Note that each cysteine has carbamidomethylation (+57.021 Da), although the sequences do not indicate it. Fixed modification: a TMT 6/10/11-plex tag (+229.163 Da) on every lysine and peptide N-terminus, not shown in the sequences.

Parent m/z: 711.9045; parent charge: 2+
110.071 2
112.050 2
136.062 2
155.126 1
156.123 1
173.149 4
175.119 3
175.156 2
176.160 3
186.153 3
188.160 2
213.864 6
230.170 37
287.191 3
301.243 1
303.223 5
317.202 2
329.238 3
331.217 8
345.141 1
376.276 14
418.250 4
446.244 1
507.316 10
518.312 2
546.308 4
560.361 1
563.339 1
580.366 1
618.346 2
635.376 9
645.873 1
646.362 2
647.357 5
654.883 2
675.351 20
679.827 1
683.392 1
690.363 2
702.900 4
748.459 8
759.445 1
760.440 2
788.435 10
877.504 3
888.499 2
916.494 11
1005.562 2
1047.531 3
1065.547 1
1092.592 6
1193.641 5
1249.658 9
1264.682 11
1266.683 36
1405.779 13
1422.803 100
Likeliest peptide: TSQELQMK
Chance of being right: 60%
Alternative assignments: TSQEIQMK (confidence 40%)
Assigned peaks (first sequence): 1422.803 (precursor) | 230.170 (tag ion) | 675.351 (b4) | 376.276 (y1) | 916.494 (b6) | 788.435 (b5) | 507.316 (y2) | 635.376 (y3) | 748.459 (y4) | 331.217 (b1) | 1092.592 (y7) | 303.223 (a1) | 647.357 (a4) | 702.900 (precursor-18(2+)) | 546.308 (b3) | 418.250 (b2) | 877.504 (y5) | 1047.531 (b7) | 760.440 (a5) | 618.346 (y3-17) | 518.312 (a3) | 888.499 (a6) | 1005.562 (y6) | 345.141 (int(SQE))

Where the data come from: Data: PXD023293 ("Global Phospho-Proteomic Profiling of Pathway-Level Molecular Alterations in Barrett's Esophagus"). The biological material was derived from Homo sapiens. Experimental condition: material: esophageal biopsy; multiplexed: Barrett's esophagus, paired adjacent normal and non-Barrett's control biopsies. Cleaved with trypsin. Data acquired on Q Exactive HF-X. The software merged each recognised isotope cluster into one peak at charge 1.